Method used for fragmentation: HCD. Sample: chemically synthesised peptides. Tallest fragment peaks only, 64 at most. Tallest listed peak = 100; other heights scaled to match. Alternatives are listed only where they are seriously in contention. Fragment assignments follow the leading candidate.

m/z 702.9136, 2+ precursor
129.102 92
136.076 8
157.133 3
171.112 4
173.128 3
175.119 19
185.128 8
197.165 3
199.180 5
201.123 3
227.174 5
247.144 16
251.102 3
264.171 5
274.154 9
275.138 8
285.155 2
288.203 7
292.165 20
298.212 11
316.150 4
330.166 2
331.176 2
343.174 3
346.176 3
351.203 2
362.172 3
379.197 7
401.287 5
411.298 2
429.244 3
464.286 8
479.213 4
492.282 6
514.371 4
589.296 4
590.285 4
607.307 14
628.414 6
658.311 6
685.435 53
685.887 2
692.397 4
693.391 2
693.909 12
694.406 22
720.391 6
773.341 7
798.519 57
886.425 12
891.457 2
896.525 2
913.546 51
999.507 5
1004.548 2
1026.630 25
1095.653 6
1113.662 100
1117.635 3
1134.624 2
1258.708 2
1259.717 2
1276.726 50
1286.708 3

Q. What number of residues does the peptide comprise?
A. Its length is 12 residues.

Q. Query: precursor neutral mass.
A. Result 1403.813 Da; calc: (m/z − 1.00728) × 2.

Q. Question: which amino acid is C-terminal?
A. Arginine, symbol R.

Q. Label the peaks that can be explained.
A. 175.119 = y1 +R, 288.203 = y2 +L, 401.287 = y3 +L, 514.371 = y4 +L, 628.414 = y5 +N, 685.435 = y6 +G, 798.519 = y7 +I, 913.546 = y8 +D, 1026.630 = y9 +L, 1113.662 = y10 +S, 1276.726 = y11 +Y, 292.165 = b2 +KY, 379.197 = b3 +S, 492.282 = b4 +L, 607.307 = b5 +D, 720.391 = b6 +I, 891.457 = b8 +GN, 1004.548 = b9 +L, 1117.635 = b10 +L, 896.525 = y8-NH3, 1095.653 = y10-H2O, 1258.708 = y11-H2O, 274.154 = b2-H2O, 275.138 = b2-NH3, 362.172 = b3-NH3, 589.296 = b5-H2O, 590.285 = b5-NH3, 264.171 = a2, 351.203 = a3, 464.286 = a4, 692.397 = a6, 693.909 = p-H2O^2, 694.406 = p-NH3^2, 171.112 = internal IG, 173.128 = internal SL-CO, 199.180 = internal LL-CO, 201.123 = internal SL, 227.174 = internal LL, 251.102 = internal YS, 285.155 = internal IGN, 316.150 = internal SLD, 479.213 = internal YSLD, 136.076 = immonium Y, 1259.717 = y11-H2O 13C

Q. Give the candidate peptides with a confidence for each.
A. KYSLDIGNLLLR
Estimated confidence: almost certain
Alternative assignments: none in contention